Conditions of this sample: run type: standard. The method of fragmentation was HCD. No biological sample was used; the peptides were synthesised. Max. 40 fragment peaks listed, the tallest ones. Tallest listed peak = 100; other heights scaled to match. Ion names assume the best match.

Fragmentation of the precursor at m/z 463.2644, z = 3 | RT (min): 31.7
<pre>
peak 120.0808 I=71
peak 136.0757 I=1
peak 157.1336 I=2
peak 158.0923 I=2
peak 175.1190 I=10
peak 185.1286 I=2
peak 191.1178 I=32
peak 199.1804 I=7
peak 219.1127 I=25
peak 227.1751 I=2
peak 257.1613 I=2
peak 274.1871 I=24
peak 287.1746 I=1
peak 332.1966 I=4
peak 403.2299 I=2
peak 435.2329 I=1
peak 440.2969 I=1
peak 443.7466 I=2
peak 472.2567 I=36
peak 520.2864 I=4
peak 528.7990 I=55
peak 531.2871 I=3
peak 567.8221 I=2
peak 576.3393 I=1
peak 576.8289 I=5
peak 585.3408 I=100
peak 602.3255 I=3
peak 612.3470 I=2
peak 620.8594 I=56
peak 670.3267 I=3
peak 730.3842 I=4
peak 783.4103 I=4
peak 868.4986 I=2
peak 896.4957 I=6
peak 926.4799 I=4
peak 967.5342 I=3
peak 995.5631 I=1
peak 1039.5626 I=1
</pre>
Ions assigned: 120.08: F immonium; 157.13: int(AL-CO); 158.09: y1-NH3; 175.12: y1; 185.13: int(AL); 191.12: a2; 199.18: int(LL-CO); 219.11: b2; 227.18: int(LL); 257.16: y2-NH3; 274.19: y2; 332.20: b3; 403.23: y3; 435.23: y7-NH3++; 440.30: int(LLGR); 443.75: y7++; 472.26: y8++; 520.29: y9-NH3++; 528.80: y9++; 531.29: y4; 576.34: y10-H2O++; 576.83: y10-NH3++; 585.34: y10++; 602.33: y5; 612.35: y11-NH3++; 620.86: y11++; 730.38: y6; 926.48: y8-NH3; 1039.56: y9-NH3
Peptide matches:
- FALLGRQAQEVR, firm, 99%
Formula: C61H102N20O17
Monoisotopic mass: 1386.7732 Da
Precursor mass error: -1.3 ppm
Observed mass: 1386.771 Da
Order not fixed by the main ion series: none